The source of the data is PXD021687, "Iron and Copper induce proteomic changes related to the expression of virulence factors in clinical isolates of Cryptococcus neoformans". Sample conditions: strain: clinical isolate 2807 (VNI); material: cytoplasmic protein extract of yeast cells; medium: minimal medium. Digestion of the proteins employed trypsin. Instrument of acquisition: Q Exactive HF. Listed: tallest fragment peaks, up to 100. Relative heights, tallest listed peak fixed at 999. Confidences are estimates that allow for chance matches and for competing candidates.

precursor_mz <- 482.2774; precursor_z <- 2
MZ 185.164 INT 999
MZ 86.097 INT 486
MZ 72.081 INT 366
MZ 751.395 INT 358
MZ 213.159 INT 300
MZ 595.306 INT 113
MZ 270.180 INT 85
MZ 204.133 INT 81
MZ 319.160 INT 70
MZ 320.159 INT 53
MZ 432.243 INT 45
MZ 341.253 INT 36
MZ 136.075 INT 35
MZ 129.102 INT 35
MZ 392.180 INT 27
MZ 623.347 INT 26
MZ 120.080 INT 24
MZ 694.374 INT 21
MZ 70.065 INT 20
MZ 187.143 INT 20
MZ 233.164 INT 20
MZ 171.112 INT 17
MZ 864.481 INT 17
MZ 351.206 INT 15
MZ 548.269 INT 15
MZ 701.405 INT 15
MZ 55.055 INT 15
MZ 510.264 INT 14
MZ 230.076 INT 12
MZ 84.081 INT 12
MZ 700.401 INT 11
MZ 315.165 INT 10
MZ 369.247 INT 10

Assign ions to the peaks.
204.133 → y2 +GK
319.160 → y3 +D
432.243 → y4 +L
595.306 → y5 +Y
694.374 → y6 +V
751.395 → y7 +G
864.481 → y8 +I
213.159 → b2 +VI
270.180 → b3 +G
369.247 → b4 +V
129.102 → y1-H2O
185.164 → a2
341.253 → a4
171.112 → internal-IG
320.159 → internal-GVY
392.180 → internal-YLD
72.081 → imm(V)
84.081 → imm(K-NH3)
86.097 → imm(L/I)
136.075 → imm(Y)

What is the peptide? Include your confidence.
VIGVYLDGK
Reliability: 99%